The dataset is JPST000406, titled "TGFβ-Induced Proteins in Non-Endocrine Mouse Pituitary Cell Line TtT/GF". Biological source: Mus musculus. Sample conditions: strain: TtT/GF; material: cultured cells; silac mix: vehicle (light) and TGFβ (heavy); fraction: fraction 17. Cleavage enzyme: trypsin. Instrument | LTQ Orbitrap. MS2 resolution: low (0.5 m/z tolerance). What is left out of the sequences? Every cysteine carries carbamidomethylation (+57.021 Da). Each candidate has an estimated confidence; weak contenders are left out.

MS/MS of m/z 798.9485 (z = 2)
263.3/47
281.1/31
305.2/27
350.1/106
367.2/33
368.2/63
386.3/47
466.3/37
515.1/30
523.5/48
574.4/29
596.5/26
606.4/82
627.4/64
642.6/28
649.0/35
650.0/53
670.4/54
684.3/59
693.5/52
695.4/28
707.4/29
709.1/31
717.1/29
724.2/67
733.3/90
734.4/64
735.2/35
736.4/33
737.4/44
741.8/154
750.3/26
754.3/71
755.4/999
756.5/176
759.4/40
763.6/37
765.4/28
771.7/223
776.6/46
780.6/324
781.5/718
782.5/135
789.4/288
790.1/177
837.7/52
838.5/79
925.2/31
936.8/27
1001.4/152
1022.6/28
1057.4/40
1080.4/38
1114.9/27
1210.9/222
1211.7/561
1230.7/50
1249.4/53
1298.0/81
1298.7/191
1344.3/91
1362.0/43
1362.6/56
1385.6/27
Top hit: NPSSPLYTTLGVITK(+6)
Posterior probability: 0.99
Modified residues: a heavy SILAC label on K15; Calculated mass: 1595.8866 Da; Precursor error: -2.6 ppm; Explained intensity: 29%; Protein match: Ribosome biogenesis protein NSA2 homolog (Nsa2, Q9CR47); Location: 202-216; Taxon: Mus musculus; Neutral mass: 1595.882 Da; Order not shown by the fragments: P5-L6, T9-G11, I13-K15
Ion assignments:
mz,ion
367.2,y3
466.3,y4
737.4,y7
838.5,y8
1001.4,y9
1211.7,y11
606.4,y11²⁺
1298.7,y12
650.0,y12²⁺
1385.6,y13
693.5,y13²⁺
741.8,y14²⁺
386.3,b4
759.4,b7
1230.7,b12
350.1,y3-NH3
281.1,b3-H2O
368.2,b4-H2O
1057.4,b10-NH3
733.3,y14-H2O²⁺ or y14-NH3²⁺